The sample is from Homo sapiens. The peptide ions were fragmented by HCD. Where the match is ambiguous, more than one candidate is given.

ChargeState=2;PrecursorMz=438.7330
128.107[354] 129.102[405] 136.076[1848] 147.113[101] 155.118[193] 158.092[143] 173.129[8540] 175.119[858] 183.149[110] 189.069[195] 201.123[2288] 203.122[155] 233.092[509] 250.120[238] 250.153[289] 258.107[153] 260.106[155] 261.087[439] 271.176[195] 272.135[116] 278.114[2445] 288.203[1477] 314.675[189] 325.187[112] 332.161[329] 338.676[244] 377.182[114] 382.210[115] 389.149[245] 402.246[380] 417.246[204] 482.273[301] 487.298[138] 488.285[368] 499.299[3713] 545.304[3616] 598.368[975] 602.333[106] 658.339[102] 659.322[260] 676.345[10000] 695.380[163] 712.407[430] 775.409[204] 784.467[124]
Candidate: TVMGAEIR, about even, 50% / TVMGAELR, about even, 50%
Peak annotations (first sequence):
- y1, 175.119
- y2, 288.203
- y3, 417.246
- y4, 488.285
- y5, 545.304
- y6, 676.345
- y6++, 338.676
- y7, 775.409
- b2, 201.123
- b3, 332.161
- y1-NH3, 158.092
- y2-NH3, 271.176
- y6-H2O, 658.339
- y6-NH3, 659.322
- a2, 173.129
- internal MG, 189.069
- internal GAE, 258.107
- internal MGA, 260.106
- internal MGAE, 389.149